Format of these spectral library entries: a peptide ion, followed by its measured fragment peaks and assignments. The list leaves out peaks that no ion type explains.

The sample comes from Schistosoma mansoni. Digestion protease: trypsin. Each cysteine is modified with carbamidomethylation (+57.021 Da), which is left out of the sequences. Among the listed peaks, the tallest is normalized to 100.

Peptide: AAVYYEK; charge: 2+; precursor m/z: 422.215
    '72.081': 100 "immonium V"
    '84.045': 4 "immonium E-H2O"
    '84.081': 17 "immonium K-NH3"
    '102.055': 5 "immonium E"
    '115.087': 75 "a2"
    '129.102': 27 "y1-H2O"
    '130.086': 10 "y1-NH3"
    '136.076': 33 "immonium Y"
    '143.082': 39 "b2"
    '143.118': 17 "int. AV-CO"
    '147.113': 25 "y1"
    '171.113': 5 "int. AV"
    '235.144': 19 "int. VY-CO"
    '242.150': 6 "b3"
    '258.145': 29 "y2-H2O"
    '263.139': 19 "int. VY"
    '265.118': 5 "int. YE-CO"
    '276.155': 28 "y2"
    '293.113': 9 "int. YE"
    '299.139': 23 "int. YY-CO"
    '327.134': 12 "int. YY"
    '334.176': 4 "int. AVY"
    '426.202': 6 "int. VYY"
    '439.219': 50 "y3"
    '456.177': 4 "int. YYE"
    '602.282': 56 "y4"
    '701.351': 23 "y5"
    '772.388': 2 "y6"
Probability correct: 99%

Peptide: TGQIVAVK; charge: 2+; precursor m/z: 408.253
    '72.082': 32 "immonium V"
    '74.061': 100 "a1"
    '84.045': 29 "immonium Q-NH3"
    '84.082': 40 "immonium K-NH3"
    '86.097': 65 "immonium L/I"
    '101.072': 35 "immonium Q"
    '129.103': 47 "y1-H2O"
    '130.087': 23 "y1-NH3"
    '143.118': 4 "int. VA-CO"
    '147.113': 49 "y1"
    '159.077': 29 "b2"
    '171.113': 6 "int. VA"
    '185.165': 3 "int. IV-CO"
    '186.088': 12 "int. GQ"
    '213.160': 7 "int. IV"
    '246.182': 12 "y2"
    '284.197': 10 "int. IVA"
    '287.135': 16 "b3"
    '299.172': 9 "int. GQI"
    '317.219': 31 "y3"
    '383.196': 4 "b4-NH3"
    '416.287': 29 "y4"
    '529.370': 23 "y5"
    '640.405': 8 "y6-NH3"
    '657.428': 4 "y6"
    '714.450': 12 "y7"
Probability correct: 99%

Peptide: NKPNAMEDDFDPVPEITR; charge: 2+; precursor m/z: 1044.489
    '175.119': 5 "y1"
    '184.108': 5 "int. PN-CO"
    '212.103': 6 "int. PN"
    '226.119': 5 "b2-NH3"
    '243.145': 1 "b2"
    '283.140': 11 "int. PNA"
    '389.251': 1 "y3"
    '414.182': 2 "int. PNAM"
    '508.251': 1 "b5-NH3"
    '598.322': 2 "y5-NH3"
    '615.346': 26 "y5"
    '658.246': 2 "int. PNAMED"
    '785.362': 2 "b7"
    '811.467': 100 "y7"
    '926.497': 3 "y8"
    '1073.561': 12 "y9"
    '1188.586': 10 "y10"
    '1277.496': 4 "b11"
    '1303.610': 9 "y11"
    '1432.657': 14 "y12"
    '1563.693': 8 "y13"
    '1634.714': 3 "y14"
    '1845.828': 27 "y16"
Probability correct: 99%

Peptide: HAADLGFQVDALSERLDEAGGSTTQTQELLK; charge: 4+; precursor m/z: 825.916
    '230.114': 7 "int. TQ"
    '258.109': 6 "int. QE"
    '260.197': 14 "y2"
    '262.130': 5 "b3-H2O"
    '276.135': 6 "int. FQ"
    '280.141': 5 "b3"
    '286.140': 3 "int. DLG"
    '343.162': 6 "int. QVD"
    '356.675': 4 "b7^2"
    '359.156': 8 "int. TQE"
    '373.281': 12 "y3"
    '395.167': 20 "b4"
    '470.238': 4 "b9^2"
    '472.239': 3 "int. TQEL"
    '480.258': 6 "a5"
    '502.324': 12 "y4"
    '508.252': 20 "b5"
    '537.275': 3 "a6"
    '565.273': 100 "b6"
    '630.383': 11 "y5"
    '684.346': 10 "a7"
    '712.341': 52 "b7"
    '731.430': 51 "y6"
    '840.399': 66 "b8"
    '841.482': 5 "y7-H2O"
    '842.465': 10 "y7-NH3"
    '859.488': 35 "y7"
    '939.468': 9 "b9"
    '960.537': 51 "y8"
    '1054.499': 20 "b10"
    '1061.581': 25 "y9"
    '1125.529': 16 "b11"
    '1148.612': 9 "y10"
    '1205.640': 5 "y11"
    '1262.658': 14 "y12"
    '1967.953': 10 "b18"
    '2038.976': 14 "b19"
    '2362.157': 18 "y22"
Probability correct: 99%